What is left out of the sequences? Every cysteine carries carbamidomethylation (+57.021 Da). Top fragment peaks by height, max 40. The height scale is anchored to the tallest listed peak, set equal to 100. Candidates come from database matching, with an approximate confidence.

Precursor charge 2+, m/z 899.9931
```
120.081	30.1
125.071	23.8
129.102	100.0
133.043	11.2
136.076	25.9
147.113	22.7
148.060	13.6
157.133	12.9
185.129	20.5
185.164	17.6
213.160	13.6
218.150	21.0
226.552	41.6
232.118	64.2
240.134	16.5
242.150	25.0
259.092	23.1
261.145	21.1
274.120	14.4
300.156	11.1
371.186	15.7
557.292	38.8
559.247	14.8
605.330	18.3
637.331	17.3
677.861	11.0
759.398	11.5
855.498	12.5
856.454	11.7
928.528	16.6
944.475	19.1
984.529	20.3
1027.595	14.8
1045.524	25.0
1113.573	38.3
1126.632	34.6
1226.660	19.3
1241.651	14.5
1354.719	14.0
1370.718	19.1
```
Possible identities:
- VSALKQDIEELQIALE	90%
Formula: C79H135N19O28
Monoisotopic mass: 1797.9724 Da
Precursor mass error: -0.4 ppm
Matched intensity: 26%
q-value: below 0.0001
Protein's organism: Fervidobacterium pennivorans
Cleavage: one end was not made by the enzyme
Order not shown by the fragments: V1-I8, I13-A14
Peak labels:
  148.060 y1
  240.134 b3-H2O
  261.145 y2
  557.292 b10^2+
  605.330 b11-NH3^2+
  677.861 b12^2+
  855.498 b8
  944.475 y8
  984.529 b9
  1113.573 b10
  1226.660 b11
  1354.719 b12

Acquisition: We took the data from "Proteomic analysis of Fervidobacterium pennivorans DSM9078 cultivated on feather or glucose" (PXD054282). Sample organism: Fervidobacterium pennivorans DSM 9078. The sample: strain: DSM 9078; genome: CP003260. The protease here was trypsin. The experiment used Orbitrap Exploris 480 as its mass spectrometer.